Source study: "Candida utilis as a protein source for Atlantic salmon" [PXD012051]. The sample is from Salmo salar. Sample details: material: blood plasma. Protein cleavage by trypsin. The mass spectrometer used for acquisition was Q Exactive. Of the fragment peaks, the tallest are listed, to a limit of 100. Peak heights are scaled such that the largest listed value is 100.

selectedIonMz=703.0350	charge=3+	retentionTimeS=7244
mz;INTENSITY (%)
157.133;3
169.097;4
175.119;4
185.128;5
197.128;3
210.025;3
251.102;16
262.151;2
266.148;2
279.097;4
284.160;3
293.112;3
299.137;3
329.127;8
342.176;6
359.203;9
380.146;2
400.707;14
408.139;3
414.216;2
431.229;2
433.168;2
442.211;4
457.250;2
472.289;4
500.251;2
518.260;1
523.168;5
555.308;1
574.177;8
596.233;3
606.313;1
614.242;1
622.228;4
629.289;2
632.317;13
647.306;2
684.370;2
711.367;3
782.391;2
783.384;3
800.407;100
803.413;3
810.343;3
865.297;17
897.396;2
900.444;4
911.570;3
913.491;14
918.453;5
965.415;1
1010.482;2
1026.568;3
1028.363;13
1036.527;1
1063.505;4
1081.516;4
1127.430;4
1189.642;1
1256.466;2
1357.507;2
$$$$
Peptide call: LASPVSFSEYILPAC(cam)LPSR (confidence 0.99)
Elemental formula: C96H151N23O28S
Calculated monoisotopic mass: 2106.0820 Da
Share of listed intensity explained: 68%
Protein match: Vitamin K-dependent protein C (proc, A0A1S3LUK3)
Location: 287-305
Precursor neutral mass: 2106.083 Da
Fragment annotation: 800.407 (y7), 913.491 (y8), 400.707 (y7(2+)), 632.317 (y5), 359.203 (y3), 329.127 (internal PAC(cam)), 342.176 (y3-NH3), 918.453 (b9), 185.128 (b2), 472.289 (y4), 1063.505 (b10-H2O), 900.444 (b9-H2O), 175.119 (y1), 442.211 (internal LPAC(cam)), 1081.516 (b10), 169.097 (internal PA), 1026.568 (y9), 783.384 (y7-NH3), 284.160 (internal SPV), 197.128 (internal PV), 293.112 (internal EY), 157.133 (a2), 782.391 (y7-H2O), 380.146 (internal SEY), 262.151 (y2), 266.148 (internal SPV-H2O), 457.250 (y8(2+)), 647.306 (internal PVSFSE), 684.370 (b7-H2O), 431.229 (internal PVSF), 518.260 (internal PVSFS), 1189.642 (y10), 555.308 (b6)